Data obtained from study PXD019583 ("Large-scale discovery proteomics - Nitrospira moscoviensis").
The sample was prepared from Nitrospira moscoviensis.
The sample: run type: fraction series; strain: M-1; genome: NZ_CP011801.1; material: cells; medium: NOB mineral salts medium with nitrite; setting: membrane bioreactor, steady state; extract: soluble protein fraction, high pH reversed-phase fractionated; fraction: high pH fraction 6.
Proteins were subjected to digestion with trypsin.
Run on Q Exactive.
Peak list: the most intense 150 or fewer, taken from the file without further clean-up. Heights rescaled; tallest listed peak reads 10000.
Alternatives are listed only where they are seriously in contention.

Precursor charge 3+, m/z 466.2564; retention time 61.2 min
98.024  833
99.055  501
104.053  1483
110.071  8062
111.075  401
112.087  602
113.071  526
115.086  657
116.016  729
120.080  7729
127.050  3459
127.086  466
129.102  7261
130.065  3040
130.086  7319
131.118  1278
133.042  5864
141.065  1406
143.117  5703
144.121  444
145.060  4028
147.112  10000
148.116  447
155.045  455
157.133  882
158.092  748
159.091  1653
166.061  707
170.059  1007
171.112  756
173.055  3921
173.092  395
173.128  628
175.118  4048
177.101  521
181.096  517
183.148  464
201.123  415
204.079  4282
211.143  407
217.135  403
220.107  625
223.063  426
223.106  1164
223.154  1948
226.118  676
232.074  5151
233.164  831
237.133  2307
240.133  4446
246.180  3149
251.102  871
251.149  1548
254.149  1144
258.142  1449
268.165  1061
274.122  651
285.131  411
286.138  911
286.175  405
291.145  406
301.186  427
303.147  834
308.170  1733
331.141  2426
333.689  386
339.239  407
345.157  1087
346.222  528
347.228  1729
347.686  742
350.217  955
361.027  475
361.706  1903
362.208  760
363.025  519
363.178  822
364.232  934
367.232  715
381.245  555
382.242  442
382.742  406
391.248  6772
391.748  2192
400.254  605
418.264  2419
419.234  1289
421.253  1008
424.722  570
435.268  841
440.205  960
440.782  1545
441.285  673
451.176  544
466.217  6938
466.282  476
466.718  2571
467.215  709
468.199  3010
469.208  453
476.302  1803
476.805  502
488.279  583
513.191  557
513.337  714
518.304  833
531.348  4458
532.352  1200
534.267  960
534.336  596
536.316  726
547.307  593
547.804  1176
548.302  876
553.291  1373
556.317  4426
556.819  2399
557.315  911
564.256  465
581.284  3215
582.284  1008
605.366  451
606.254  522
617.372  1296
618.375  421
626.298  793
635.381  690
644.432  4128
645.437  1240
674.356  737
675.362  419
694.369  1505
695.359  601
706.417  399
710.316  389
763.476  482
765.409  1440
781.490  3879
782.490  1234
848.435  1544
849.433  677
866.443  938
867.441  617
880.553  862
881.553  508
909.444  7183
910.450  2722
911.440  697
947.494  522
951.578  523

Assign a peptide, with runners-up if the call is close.
DGLC(+57.02)AVHILATVK (confidence 99%)

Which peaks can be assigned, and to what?
110.071 imm H, 111.075 imm H M+1, 129.102 y1-H2O, 130.086 y1-NH3, 133.042 imm C(cam), 145.060 a2, 147.112 y1, 148.116 y1 M+1, 155.045 b2-H2O, 173.055 b2, 201.123 y4-NH3++, 246.180 y2, 258.142 a3, 268.165 int(LAT-H2O), 286.138 b3, 286.175 int(LAT), 308.170 int(AVH), 331.141 int(GLC(+57.02)), 345.157 int(LC(+57.02)A), 347.228 y3, 350.217 int(VHI), 364.232 int(HIL), 382.242 y7-H2O++, 382.742 y7-H2O++ M+1, 391.248 y7++, 391.748 y7++ M+1, 400.254 y4-H2O, 418.264 y4, 421.253 int(AVHI), 435.268 int(HILA), 440.782 y8++, 441.285 y8++ M+1, 468.199 int(C(+57.02)AVH), 476.302 y9++, 476.805 y9++ M+1, 513.337 y5-H2O, 531.348 y5, 532.352 y5 M+1, 547.307 y10-H2O++, 547.804 y10-NH3++, 548.302 y10-NH3++ M+1, 556.317 y10++, 556.819 y10++ M+1, 644.432 y6, 645.437 y6 M+1, 763.476 y7-H2O, 781.490 y7, 782.490 y7 M+1, 880.553 y8, 881.553 y8 M+1

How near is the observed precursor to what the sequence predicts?
The theoretical value, m/z 466.2588, yields a relative error of -5.0 ppm.

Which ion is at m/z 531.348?
The ion at m/z 531.348 is y5, corresponding to the last 5 residues (LATVK), charge 1+.

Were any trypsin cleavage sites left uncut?
None.

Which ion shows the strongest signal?
m/z 147.112 represents y1, namely the last residue (K), charge 1+.